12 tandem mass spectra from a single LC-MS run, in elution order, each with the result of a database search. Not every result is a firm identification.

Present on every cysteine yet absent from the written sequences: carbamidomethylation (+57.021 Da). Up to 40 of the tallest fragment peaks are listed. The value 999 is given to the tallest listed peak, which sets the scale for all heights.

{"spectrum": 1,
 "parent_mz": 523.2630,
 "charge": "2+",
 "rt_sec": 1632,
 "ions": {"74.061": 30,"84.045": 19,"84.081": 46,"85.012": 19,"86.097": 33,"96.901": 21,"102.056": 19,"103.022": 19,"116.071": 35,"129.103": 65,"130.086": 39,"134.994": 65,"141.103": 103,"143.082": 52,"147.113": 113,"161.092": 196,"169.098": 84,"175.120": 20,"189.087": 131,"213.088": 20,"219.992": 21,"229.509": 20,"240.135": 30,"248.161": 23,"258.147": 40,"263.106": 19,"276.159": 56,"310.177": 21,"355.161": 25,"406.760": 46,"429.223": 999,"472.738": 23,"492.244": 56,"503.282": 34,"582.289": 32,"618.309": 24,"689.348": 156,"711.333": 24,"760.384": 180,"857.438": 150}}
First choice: TSPAADNIEK (confidence 99%)
Calculated mass: 1044.5088 Da
Error: +2.6 ppm
Matched intensity: 86%
Cleavages seen: 8 of 9
Residues whose order the peaks leave open: N7-I8
Fragment assignments: 147.113 y1, 276.159 y2, 503.282 y4, 618.309 y5, 689.348 y6, 760.384 y7, 857.438 y8, 429.223 y8^2, 472.738 y9^2, 189.087 b2, 129.103 y1-H2O, 130.086 y1-NH3, 74.061 a1, 161.092 a2, 258.147 a3, 141.103 internal-PA-CO, 143.082 internal-AA, 169.098 internal-PA, 240.135 internal-PAA, 355.161 internal-PAAD, 582.289 internal-PAADNI, 84.045 imm(E-H2O), 84.081 imm(K-NH3), 86.097 imm(L/I), 102.056 imm(E)

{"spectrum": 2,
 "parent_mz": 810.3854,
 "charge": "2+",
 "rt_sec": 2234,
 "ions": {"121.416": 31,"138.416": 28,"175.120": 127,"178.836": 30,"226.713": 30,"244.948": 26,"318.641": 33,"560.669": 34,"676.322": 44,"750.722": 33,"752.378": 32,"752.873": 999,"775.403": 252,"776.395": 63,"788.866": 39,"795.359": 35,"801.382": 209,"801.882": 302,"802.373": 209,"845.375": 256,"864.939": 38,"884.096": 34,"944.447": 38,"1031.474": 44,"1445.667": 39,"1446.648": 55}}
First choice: DSSGQRVDVSPTSQ[Deamidated]R (confidence 85%)
Calculated mass: 1618.7547 Da
Error: +1.0 ppm
Matched intensity: 76%
Cleavages seen: 5 of 14
Residues whose order the peaks leave open: S2-D8, P11-Q14
Fragment assignments: 175.120 y1, 676.322 y6, 775.403 y7, 752.873 y14^2, 845.375 b8, 944.447 b9, 1031.474 b10, 1445.667 b14, 801.382 parent-H2O^2, 801.882 parent-NH3^2

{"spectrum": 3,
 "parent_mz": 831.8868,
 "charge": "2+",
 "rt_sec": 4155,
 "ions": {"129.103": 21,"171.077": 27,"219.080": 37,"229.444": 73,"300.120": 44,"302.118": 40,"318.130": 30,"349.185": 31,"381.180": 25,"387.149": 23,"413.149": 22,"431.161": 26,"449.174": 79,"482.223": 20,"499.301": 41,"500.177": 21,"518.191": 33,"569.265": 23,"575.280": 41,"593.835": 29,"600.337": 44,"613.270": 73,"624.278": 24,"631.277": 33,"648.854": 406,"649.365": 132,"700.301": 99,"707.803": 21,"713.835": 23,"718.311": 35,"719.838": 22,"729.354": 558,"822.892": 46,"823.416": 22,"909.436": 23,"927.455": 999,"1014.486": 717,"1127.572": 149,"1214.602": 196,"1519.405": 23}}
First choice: MSTESLSPTPGPESSR (confidence 99%)
Calculated mass: 1661.7567 Da
Error: +1.4 ppm
Matched intensity: 71%
Cleavages seen: 8 of 15
Residues whose order the peaks leave open: M1-S2, T3-E4, P8-T9, P10-G11, P12-E13, S14-R16
Fragment assignments: 349.185 y3, 575.280 y5, 729.354 y7, 927.455 y9, 1014.486 y10, 1127.572 y11, 1214.602 y12, 219.080 b2, 449.174 b4, 302.118 b3-H2O, 431.161 b4-H2O, 518.191 b5-H2O, 631.277 b6-H2O, 718.311 b7-H2O, 300.120 internal-STE-H2O, 318.130 internal-STE, 381.180 internal-PGPE

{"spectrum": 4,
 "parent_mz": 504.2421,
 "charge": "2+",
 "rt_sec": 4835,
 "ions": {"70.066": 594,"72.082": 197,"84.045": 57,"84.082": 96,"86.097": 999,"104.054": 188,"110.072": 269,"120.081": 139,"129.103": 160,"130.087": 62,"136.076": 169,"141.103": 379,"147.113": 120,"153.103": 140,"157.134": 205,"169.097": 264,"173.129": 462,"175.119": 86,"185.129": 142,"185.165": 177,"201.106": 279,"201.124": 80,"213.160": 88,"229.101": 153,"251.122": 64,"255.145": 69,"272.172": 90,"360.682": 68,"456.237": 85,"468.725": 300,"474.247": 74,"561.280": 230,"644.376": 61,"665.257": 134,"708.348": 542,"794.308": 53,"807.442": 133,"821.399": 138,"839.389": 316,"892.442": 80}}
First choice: APMFSW[Oxidation]PR (confidence 75%)
Fragment assignments: 175.119 y1, 272.172 y2, 474.247 y3, 561.280 y4, 708.348 y5, 839.389 y6, 468.725 y7^2, 169.097 b2, 255.145 y2-NH3, 456.237 y3-H2O, 141.103 a2, 201.106 internal-PM-CO, 229.101 internal-PM, 70.066 imm(P), 104.054 imm(M), 120.081 imm(F)

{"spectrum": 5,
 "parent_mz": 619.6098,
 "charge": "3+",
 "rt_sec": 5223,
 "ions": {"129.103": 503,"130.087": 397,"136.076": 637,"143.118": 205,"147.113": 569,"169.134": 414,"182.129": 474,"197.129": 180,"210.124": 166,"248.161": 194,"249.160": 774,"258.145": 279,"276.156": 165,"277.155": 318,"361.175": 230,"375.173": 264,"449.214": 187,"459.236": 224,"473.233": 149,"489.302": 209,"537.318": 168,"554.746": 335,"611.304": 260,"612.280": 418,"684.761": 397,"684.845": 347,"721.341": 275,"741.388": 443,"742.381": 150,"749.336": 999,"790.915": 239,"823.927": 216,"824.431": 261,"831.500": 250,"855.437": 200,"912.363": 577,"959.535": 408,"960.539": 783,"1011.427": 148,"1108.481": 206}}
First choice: CSFEEAREVFENT[Dehydrated]EK (confidence 35%)
Fragment assignments: 147.113 y1, 276.156 y2, 473.233 y4, 749.336 y6, 375.173 y6^2, 1108.481 b9, 554.746 b9^2, 129.103 y1-H2O, 130.087 y1-NH3, 258.145 y2-H2O

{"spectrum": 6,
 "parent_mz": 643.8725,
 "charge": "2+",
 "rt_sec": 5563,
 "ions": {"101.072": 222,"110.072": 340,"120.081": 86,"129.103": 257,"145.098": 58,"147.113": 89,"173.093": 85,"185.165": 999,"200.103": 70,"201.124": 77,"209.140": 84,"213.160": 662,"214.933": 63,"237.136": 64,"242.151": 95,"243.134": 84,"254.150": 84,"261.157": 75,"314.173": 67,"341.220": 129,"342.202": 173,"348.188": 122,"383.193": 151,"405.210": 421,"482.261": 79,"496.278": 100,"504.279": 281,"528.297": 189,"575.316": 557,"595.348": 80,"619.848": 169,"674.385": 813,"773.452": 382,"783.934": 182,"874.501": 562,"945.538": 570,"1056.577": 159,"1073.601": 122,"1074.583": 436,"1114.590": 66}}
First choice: VLQ[Deamidated]ATVVAVGSGGK (confidence 98%)
Calculated mass: 1285.7242 Da
Error: +4.9 ppm
Matched intensity: 76%
Cleavages seen: 11 of 13
Residues whose order the peaks leave open: V1-L2
Fragment assignments: 147.113 y1, 261.157 y3, 348.188 y4, 405.210 y5, 504.279 y6, 575.316 y7, 674.385 y8, 773.452 y9, 874.501 y10, 945.538 y11, 1074.583 y12, 213.160 b2, 342.202 b3, 129.103 y1-H2O, 1056.577 y12-H2O, 496.278 b5-H2O, 595.348 b6-H2O, 185.165 a2, 145.098 internal-AT-CO, 173.093 internal-AT, 201.124 internal-TV, 243.134 internal-LQ[Deamidated], 314.173 internal-LQ[Deamidated]A

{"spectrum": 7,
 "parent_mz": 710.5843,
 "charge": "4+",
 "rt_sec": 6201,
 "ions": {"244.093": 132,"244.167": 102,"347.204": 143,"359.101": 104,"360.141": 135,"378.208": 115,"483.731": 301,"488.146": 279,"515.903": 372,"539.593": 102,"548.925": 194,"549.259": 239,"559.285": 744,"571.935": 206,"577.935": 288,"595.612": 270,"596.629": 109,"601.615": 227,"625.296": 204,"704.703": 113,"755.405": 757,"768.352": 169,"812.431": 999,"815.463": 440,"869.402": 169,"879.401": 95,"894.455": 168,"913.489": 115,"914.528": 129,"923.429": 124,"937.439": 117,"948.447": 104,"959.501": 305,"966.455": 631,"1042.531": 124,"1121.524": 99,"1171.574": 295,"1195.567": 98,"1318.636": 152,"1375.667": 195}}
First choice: M[Oxidation]GFPEAAS[Dehydrated]SFRTHQVSAAPTSSAGDGFK (confidence 10%); alternatively M[Oxidation]GFPEAASS[Dehydrated]FRTHQVSAAPTSSAGDGFK (confidence 10%); alternatively M[Oxidation]GFPEAASSFRT[Dehydrated]HQVSAAPTSSAGDGFK (confidence 10%); alternatively M[Oxidation]GFPE[Dehydrated]AASSFRTHQVSAAPTSSAGDGFK (confidence 5%)
Fragment assignments, taking the likeliest candidate: 768.352 y8, 869.402 y9, 966.455 y10, 483.731 y10^2, 1195.567 y13, 515.903 b14^3, 548.925 b15^3, 577.935 b16^3, 601.615 b17^3, 937.439 b18^2, 625.296 b18^3, 948.447 y10-H2O, 244.093 internal-AGD, 549.259 b15^3+i

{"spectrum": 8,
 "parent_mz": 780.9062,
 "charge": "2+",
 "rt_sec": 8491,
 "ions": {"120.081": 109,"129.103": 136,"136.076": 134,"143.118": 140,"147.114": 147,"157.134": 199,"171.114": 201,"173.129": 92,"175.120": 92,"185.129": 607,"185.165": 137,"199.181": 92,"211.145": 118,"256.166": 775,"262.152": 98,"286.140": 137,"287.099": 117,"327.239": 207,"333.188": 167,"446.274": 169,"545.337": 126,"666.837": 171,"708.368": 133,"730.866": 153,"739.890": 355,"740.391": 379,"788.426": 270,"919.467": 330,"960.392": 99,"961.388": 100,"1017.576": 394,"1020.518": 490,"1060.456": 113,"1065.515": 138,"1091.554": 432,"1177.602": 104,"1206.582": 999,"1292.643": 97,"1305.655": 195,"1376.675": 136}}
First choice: LAAVDATMNQ[Deamidated]VLASR (confidence 65%); alternatively LAAVDATMN[Deamidated]QVLASR (confidence 30%)
Fragment assignments, taking the likeliest candidate: 175.120 y1, 262.152 y2, 333.188 y3, 446.274 y4, 545.337 y5, 788.426 y7, 919.467 y8, 1020.518 y9, 1091.554 y10, 1206.582 y11, 1305.655 y12, 1376.675 y13, 185.129 b2, 256.166 b3, 157.134 a2, 143.118 internal-AV-CO, 171.114 internal-AV, 286.140 internal-AVD

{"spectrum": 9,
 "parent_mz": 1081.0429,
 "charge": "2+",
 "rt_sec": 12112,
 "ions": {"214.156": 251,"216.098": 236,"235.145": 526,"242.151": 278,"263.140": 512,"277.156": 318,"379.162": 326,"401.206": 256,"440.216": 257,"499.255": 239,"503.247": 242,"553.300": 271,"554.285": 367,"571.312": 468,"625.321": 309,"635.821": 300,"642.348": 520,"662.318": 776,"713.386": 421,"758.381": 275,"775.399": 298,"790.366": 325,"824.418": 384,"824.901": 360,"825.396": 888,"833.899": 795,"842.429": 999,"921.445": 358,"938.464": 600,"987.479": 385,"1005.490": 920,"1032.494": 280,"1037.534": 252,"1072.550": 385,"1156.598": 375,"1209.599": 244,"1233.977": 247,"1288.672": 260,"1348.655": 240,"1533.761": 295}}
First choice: QIDTLAAEYPSVTNYLYVT (confidence 90%)
Calculated mass: 2160.0627 Da
Error: +4.0 ppm
Matched intensity: 64%
Cleavages seen: 6 of 18
Residues whose order the peaks leave open: Q1-I2, D3-L5, P10-T19
Fragment assignments: 1156.598 y10, 242.151 b2, 571.312 b5, 642.348 b6, 713.386 b7, 842.429 b8, 1005.490 b9, 440.216 b4-H2O, 553.300 b5-H2O, 554.285 b5-NH3, 625.321 b6-NH3, 824.418 b8-H2O, 825.396 b8-NH3, 987.479 b9-H2O, 214.156 a2, 216.098 internal-TN, 235.145 internal-YV-CO, 263.140 internal-YV, 277.156 internal-YL, 379.162 internal-TNY, 401.206 internal-DTLA, 499.255 internal-PSVTN, 662.318 internal-PSVTNY

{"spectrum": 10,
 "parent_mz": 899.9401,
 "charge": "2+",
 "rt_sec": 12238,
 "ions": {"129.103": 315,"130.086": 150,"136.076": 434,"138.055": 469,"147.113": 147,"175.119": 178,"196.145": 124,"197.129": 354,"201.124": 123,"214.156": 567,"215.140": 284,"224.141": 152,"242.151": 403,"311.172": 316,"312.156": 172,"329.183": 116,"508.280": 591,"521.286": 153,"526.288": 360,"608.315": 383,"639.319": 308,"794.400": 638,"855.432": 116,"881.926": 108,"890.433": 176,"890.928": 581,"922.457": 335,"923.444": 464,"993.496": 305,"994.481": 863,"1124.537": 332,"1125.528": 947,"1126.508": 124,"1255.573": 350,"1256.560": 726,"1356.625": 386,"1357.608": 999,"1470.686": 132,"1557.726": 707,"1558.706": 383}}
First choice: QLSLTMMAQ[Deamidated]WSQFAR (confidence 85%)
Calculated mass: 1797.8542 Da
Error: +6.4 ppm
Matched intensity: 65%
Cleavages seen: 11 of 14
Residues whose order the peaks leave open: Q1-L2, Q12-A14
Fragment assignments: 175.119 y1, 521.286 y4, 608.315 y5, 794.400 y6, 923.444 y7, 994.481 y8, 1125.528 y9, 1256.560 y10, 1357.608 y11, 1470.686 y12, 1557.726 y13, 242.151 b2, 329.183 b3, 224.141 b2-H2O, 311.172 b3-H2O, 312.156 b3-NH3, 526.288 b5-NH3, 214.156 a2, 890.928 parent-H2O^2, 197.129 internal-LT-H2O, 201.124 internal-LS, 215.140 internal-LT

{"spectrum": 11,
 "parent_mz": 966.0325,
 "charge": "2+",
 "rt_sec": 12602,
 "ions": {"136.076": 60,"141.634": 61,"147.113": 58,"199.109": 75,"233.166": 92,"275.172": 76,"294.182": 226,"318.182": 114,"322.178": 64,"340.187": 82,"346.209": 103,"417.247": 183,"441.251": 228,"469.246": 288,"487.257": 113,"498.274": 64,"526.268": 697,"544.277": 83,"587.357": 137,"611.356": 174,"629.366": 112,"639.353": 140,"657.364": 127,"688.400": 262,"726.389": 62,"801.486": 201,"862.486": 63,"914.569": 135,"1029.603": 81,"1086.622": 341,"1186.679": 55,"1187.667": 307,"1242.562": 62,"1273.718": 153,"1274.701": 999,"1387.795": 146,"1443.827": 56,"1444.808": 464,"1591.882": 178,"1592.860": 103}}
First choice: EPLFGISTGN[Deamidated]IITGLAAGAK (confidence 99%)
Calculated mass: 1930.0411 Da
Error: +4.8 ppm
Matched intensity: 80%
Cleavages seen: 15 of 19
Residues whose order the peaks leave open: E1-L3, G14-L15, G18-A19
Fragment assignments: 147.113 y1, 275.172 y3, 346.209 y4, 417.247 y5, 587.357 y7, 688.400 y8, 801.486 y9, 914.569 y10, 1029.603 y11, 1086.622 y12, 1187.667 y13, 1274.701 y14, 1387.795 y15, 1444.808 y16, 1591.882 y17, 340.187 b3, 487.257 b4, 544.277 b5, 657.364 b6, 322.178 b3-H2O, 469.246 b4-H2O, 526.268 b5-H2O, 639.353 b6-H2O, 726.389 b7-H2O, 199.109 a2, 629.366 a6, 318.182 internal-LFG

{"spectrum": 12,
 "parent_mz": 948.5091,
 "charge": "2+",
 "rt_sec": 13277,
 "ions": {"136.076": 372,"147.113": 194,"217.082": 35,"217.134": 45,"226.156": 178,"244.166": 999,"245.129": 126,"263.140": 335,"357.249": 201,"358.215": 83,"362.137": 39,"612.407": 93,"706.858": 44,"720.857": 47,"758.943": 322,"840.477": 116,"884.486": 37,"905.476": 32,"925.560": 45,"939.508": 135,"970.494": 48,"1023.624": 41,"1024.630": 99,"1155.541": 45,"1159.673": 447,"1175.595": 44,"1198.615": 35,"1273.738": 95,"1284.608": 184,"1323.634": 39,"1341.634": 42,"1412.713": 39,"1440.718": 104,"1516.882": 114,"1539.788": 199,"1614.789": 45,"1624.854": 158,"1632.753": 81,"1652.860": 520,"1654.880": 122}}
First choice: ESYPFLPTVIDGVVLPK, carrying a sodium ion in place of a proton (+21.982 Da) at an undetermined site (confidence 90%)
Fragment assignments: 147.113 y1, 244.166 y2, 357.249 y3, 612.407 y6, 1159.673 y11, 1516.882 y14, 758.943 y14^2, 840.477 y15^2, 217.082 b2, 1284.608 b11, 1341.634 b12, 1440.718 b13, 1539.788 b14, 1652.860 b15, 226.156 y2-H2O, 362.137 b3-H2O, 1323.634 b12-H2O, 1412.713 a13, 1624.854 a15, 939.508 parent-H2O^2, 217.134 internal-PF-CO, 245.129 internal-PF, 358.215 internal-PFL, 136.076 imm(Y)

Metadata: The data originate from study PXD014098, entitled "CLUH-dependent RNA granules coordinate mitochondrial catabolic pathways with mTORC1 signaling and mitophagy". Species sampled: Mus musculus. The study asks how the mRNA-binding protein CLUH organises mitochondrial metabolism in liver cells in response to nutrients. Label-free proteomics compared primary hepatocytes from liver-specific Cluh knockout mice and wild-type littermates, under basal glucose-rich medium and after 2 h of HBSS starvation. Experimental condition: material: primary hepatocytes; genotype: liver-specific Cluh knockout. The digestion used trypsin. The peptide ions were fragmented by HCD; the mass spectrometer was Q Exactive.